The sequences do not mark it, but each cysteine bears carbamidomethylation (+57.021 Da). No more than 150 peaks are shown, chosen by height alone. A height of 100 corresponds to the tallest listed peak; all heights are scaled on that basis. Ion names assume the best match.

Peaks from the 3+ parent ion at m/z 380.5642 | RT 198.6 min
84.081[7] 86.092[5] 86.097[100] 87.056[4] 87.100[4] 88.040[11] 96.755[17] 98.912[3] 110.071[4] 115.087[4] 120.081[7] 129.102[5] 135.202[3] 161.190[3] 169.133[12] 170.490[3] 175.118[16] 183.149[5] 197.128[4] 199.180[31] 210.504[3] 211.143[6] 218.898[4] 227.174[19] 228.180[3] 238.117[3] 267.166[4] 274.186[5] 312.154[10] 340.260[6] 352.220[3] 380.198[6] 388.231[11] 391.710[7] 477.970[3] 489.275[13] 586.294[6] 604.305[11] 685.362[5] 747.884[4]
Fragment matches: imm L/I 86.097 | imm N 87.056 | imm L/I M+1 87.100 | imm D 88.040 | PV-CO internal 169.133 | y1+ 175.118 | LP-CO internal 183.149 | PV internal 197.128 | a2+ 199.180 | LP internal 211.143 | b2+ 227.174 | b2+ M+1 228.180 | y2+ 274.186 | PVD internal 312.154 | b3+ 340.260 | y3+ 388.231 | y7-H2O++ 391.710 | y4+ 489.275 | y5-H2O+ 586.294 | y5+ 604.305 | y6-H2O+ 685.362
Candidates:
  LILPVDTNVR - near certain
Modifications: none
Theoretical neutral mass: 1138.6710 Da
Precursor mass error: -0.2 ppm
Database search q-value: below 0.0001
Neutral mass: 1138.671 Da

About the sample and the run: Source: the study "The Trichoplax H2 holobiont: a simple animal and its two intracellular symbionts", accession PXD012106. The sample is from Trichoplax sp. H2. Metaproteomics of whole Trichoplax H2 animals hosting two intracellular bacterial symbionts. Pooled samples of 10 or 30 individuals were analysed to characterise symbiont physiology. No experimental contrast between conditions is designed. The sample: material: whole animals. The protein sample was treated with trypsin for digestion. Spectra were acquired by HCD fragmentation; the instrument was Q Exactive.